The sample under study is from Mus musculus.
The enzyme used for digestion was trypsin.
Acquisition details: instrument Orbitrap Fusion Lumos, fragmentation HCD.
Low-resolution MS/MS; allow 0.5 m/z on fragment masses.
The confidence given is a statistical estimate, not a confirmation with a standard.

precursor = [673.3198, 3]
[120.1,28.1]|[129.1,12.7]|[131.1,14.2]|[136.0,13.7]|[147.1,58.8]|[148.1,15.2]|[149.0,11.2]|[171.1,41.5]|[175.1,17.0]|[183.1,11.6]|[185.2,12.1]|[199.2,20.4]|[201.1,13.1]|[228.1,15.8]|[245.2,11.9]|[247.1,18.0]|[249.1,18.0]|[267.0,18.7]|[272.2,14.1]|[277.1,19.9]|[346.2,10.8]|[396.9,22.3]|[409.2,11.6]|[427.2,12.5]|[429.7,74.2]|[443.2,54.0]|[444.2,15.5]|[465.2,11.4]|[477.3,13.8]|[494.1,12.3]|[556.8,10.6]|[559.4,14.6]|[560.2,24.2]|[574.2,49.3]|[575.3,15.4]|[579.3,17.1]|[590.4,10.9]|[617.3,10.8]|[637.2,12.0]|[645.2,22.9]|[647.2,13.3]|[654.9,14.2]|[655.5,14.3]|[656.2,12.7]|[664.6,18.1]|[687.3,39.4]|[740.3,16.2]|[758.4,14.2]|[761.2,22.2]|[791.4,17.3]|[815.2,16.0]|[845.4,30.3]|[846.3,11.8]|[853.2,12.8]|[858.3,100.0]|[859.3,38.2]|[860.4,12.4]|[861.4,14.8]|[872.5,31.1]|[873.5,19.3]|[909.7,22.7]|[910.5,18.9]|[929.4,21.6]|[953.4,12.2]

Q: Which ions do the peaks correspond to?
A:
y1: 175.1
y2: 272.2
y4: 443.2
y5: 574.2
y6: 687.3
y7: 758.4
y8: 845.4
y15 2+: 761.2
b7: 815.2
y7-H2O: 740.3
b2-H2O: 277.1
a2: 267.0
F immonium: 120.1
y4 iso1: 444.2
y5 iso1: 575.3
y8 iso1: 846.3

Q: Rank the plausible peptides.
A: FFDSFGNLSSASAIMGNPR
Reliability: near certain, 99%
Could also be: none close

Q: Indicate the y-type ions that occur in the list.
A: y1, y2, y4, y5, y6, y7, y8 and y15.

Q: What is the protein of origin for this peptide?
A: Hemoglobin subunit epsilon-Y2 (Hbb-y, P02104), residues 42 to 60.